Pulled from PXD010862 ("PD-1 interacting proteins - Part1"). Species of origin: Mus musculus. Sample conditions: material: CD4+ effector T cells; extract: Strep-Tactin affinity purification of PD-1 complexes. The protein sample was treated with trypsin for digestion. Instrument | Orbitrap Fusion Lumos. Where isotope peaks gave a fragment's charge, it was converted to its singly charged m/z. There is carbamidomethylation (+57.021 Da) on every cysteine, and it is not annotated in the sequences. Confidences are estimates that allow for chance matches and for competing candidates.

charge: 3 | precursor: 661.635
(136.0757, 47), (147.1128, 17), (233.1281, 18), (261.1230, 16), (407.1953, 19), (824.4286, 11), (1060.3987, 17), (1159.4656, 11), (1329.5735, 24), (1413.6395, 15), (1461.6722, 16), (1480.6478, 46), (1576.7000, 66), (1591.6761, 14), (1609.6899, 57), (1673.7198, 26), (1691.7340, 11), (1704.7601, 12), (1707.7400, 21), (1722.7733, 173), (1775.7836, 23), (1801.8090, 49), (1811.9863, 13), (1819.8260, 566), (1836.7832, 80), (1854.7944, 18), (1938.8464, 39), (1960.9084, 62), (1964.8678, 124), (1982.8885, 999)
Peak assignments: no assignments
Match: unidentified
Observed mass: 1981.883 Da